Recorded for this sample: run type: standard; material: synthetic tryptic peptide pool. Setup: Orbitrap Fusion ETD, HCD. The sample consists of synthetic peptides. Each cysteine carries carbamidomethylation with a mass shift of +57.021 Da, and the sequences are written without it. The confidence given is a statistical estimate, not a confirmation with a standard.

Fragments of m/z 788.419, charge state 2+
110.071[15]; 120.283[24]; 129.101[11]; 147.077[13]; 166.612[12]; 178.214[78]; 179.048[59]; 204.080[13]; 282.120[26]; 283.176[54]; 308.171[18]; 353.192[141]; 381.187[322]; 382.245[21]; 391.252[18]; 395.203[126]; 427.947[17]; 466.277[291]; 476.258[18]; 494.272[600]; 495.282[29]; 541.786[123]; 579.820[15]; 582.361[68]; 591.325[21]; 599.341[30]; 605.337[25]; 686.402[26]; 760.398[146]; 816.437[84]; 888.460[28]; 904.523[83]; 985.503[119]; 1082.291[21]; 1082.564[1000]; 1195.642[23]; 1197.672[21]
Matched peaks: 110.071 (imm H); 179.048 (y1); 282.120 (int. SGH); 283.176 (int. PGK); 308.171 (int. GHL); 353.192 (a4); 381.187 (b4); 382.245 (int. PGKV); 395.203 (int. SGHL); 466.277 (a5); 476.258 (b5-H2O); 494.272 (b5); 541.786 (y11²⁺); 582.361 (int. PGKVSI); 591.325 (b6); 599.341 (b13²⁺); 760.398 (y7); 816.437 (b9); 888.460 (y9); 985.503 (y10); 1082.564 (y11); 1195.642 (y12); 1197.672 (b13)
Matches:
* VSGHLPPGAPGKVSIC	probable
Chemical formula: C69H114N20O20S
Share of listed intensity explained: 90%
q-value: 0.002
Specificity: one end was not made by the enzyme
Residues whose order the peaks leave open: V1-H4, G8-A9, P10-V13, S14-I15